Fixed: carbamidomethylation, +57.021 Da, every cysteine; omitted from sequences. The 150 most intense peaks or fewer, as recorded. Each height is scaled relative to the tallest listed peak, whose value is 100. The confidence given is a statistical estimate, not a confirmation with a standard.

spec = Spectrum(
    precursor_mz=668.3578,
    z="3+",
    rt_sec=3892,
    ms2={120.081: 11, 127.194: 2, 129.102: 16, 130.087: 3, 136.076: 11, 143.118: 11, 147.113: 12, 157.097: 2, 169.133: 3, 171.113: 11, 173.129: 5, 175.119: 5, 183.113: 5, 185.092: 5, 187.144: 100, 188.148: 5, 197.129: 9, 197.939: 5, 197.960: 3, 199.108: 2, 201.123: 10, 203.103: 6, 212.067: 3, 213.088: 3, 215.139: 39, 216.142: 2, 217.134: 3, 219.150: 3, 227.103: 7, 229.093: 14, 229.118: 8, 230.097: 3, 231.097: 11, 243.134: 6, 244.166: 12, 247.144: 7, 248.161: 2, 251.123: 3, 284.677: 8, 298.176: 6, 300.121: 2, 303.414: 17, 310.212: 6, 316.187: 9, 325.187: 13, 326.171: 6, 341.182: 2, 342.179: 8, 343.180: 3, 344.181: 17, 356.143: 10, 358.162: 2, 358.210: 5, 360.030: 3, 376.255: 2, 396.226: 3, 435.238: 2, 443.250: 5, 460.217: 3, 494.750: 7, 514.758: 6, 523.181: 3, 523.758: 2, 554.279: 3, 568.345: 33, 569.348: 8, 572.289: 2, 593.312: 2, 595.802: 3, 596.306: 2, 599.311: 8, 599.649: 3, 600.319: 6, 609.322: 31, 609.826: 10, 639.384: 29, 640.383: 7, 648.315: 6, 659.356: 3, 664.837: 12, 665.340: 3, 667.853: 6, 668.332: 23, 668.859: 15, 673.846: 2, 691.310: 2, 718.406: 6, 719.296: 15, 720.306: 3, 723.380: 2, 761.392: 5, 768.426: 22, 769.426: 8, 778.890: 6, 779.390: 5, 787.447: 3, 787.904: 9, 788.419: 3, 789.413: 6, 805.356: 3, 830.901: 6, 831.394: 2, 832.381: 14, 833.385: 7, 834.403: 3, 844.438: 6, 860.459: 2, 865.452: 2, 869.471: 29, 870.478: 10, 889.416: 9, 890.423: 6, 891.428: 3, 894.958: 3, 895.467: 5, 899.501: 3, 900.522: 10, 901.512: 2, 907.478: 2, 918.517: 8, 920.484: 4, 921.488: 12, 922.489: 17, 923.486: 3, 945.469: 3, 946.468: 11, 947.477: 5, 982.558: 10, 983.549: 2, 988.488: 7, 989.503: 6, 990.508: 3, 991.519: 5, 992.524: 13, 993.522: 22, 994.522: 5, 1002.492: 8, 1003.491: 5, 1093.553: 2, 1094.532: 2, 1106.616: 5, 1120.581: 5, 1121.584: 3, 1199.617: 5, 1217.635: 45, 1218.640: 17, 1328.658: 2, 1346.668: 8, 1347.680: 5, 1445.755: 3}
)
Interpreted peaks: 147.113 y1, 248.161 y2, 376.255 y3, 718.406 y6, 918.517 y8, 1120.581 y10, 1217.635 y11, 609.322 y11(2+), 1346.668 y12, 673.846 y12(2+), 1445.755 y13, 723.380 y13(2+), 787.904 y14(2+), 844.438 y15(2+), 894.958 y16(2+), 215.139 b2, 316.187 b3, 129.102 y1-H2O, 130.087 y1-NH3, 900.522 y8-H2O, 901.512 y8-NH3, 1199.617 y11-H2O, 1328.658 y12-H2O, 664.837 y12-H2O(2+), 778.890 y14-H2O(2+), 197.129 b2-H2O, 298.176 b3-H2O, 865.452 b8-H2O, 187.144 a2, 300.121 int PSD, 326.171 int VEP, 344.181 int TLE, 358.162 int EVE, 443.250 int TLEV, 188.148 a2 iso1, 216.142 b2 iso1, 609.826 y11(2+) iso1, 665.340 y12-H2O(2+) iso1, 779.390 y14-H2O(2+) iso1, 895.467 y16(2+) iso1, 1121.584 y10 iso1, 1218.640 y11 iso1, 1347.680 y12 iso1
Candidate sequences:
1. TITLEVEPSDSIENVKTK (0.99)
Backbone bonds with an ion: 12 of 17
Precursor neutral mass: 2002.052 Da

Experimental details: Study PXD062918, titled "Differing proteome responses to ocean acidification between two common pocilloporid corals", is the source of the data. The biological source of the sample is Stylophora pistillata. Experimental condition: material: whole body tissue; treatment: seawater pCO2 ~480 ppm (control); time: 62 days; medium: seawater at 28 C; method: Q Exactive HF, label-free. Proteins were subjected to digestion with trypsin. Ions fragmented via HCD.